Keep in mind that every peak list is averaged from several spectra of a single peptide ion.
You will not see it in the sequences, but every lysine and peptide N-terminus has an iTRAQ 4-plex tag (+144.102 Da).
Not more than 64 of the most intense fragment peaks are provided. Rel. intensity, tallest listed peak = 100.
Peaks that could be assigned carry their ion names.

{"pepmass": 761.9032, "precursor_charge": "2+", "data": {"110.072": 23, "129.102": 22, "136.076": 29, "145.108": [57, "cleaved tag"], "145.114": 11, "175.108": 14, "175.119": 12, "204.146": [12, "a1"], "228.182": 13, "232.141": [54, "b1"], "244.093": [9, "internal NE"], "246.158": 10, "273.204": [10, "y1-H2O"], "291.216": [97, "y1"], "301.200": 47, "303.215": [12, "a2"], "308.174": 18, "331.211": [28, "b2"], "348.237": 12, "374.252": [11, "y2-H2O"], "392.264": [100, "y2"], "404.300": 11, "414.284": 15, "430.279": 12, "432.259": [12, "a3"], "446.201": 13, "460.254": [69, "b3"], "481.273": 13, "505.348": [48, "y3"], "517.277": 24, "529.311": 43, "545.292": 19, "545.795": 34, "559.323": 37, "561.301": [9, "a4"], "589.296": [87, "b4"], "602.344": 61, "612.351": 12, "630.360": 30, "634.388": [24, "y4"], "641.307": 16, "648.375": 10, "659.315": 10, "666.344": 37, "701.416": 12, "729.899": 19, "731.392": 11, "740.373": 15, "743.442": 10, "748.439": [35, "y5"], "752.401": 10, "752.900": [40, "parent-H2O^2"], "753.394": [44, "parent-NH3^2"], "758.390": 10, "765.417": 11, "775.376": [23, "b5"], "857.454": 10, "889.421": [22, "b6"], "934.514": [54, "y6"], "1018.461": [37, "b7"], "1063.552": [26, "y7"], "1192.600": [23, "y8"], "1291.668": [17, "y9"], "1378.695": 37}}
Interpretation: SVEEWNEITK (prob. 99%)
Formula: C62[13C]6H107N15[15N]2O22 | Matched intensity: 56% | Bond coverage: 9 of 9

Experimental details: Sample species: Plasmodium falciparum. Fragmentation mode: HCD.